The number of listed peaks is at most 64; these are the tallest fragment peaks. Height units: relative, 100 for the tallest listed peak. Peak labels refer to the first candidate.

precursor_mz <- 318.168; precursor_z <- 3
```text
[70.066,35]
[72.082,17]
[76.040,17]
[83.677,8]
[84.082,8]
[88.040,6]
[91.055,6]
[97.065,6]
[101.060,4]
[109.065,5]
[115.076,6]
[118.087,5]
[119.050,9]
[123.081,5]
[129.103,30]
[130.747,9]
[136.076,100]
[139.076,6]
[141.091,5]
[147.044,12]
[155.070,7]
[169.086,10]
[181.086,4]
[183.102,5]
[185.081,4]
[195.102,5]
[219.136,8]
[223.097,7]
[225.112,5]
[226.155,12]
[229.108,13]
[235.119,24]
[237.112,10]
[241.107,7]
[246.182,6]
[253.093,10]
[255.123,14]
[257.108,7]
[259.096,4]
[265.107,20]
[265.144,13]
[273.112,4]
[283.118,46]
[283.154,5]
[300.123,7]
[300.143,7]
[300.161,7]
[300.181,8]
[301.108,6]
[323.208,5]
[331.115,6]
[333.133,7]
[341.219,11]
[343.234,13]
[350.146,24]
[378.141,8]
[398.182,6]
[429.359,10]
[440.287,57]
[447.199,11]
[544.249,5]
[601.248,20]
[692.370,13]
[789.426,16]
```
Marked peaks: 118.087 -> y1, 246.182 -> y2, 343.234 -> y3, 440.287 -> y4, 692.370 -> y6, 789.426 -> y7, 398.182 -> b3, 257.108 -> b4++, 323.208 -> int(PPK), 350.146 -> int(PHD), 447.199 -> int(PHDP), 544.249 -> int(PHDPP), 70.066 -> imm P, 72.082 -> imm V, 84.082 -> imm K-NH3, 88.040 -> imm D, 136.076 -> imm Y
Putative peptide: YPHDPPKV
Probability: 99%
Competing matches: none
Modifications: none; Backbone bonds with an ion: 7 of 7; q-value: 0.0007; Protein match: NEDD8-conjugating enzyme Ubc12 (UBE2M, P61081); Observed mass: 951.482 Da; Order taken from the database: none

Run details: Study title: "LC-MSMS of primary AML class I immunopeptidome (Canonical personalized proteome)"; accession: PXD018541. Organism: Homo sapiens. Sample conditions: material: leukemic blasts; clinical group: acute myeloid leukemia; extract: MHC class I peptides. Take into account that no protease digestion was applied to these peptides. Which instrument? Q Exactive HF.